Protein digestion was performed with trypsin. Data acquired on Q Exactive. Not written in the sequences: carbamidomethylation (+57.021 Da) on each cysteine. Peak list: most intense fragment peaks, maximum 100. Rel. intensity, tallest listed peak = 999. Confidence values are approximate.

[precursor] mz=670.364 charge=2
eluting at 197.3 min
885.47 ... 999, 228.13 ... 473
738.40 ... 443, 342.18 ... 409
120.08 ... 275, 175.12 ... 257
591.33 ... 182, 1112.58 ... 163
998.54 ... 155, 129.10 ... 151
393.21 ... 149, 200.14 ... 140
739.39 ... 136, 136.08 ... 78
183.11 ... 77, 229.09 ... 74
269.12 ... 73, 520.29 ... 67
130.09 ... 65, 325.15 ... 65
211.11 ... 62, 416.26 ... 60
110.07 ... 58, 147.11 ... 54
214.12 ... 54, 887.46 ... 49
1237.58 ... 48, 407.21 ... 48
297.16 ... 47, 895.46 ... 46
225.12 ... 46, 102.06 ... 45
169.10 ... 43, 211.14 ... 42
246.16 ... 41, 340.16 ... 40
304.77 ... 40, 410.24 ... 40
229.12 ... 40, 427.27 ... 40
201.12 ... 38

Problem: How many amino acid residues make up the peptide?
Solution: 11 residues.

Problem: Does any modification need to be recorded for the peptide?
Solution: The answer is no.

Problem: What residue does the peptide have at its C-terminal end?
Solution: Arginine, written R.

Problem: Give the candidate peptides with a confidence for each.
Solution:
* LNNIFFTLMAR, probability 99%

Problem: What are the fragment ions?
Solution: 120.08 Imm-F; 175.12 y1; 200.14 a2; 211.11 b2-NH3; 228.13 b2; 229.09 internal NN; 246.16 y2; 325.15 b3-NH3; 342.18 b3; 591.33 y5; 738.40 y6; 885.47 y7; 998.54 y8; 1112.58 y9

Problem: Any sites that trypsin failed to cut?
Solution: It has none.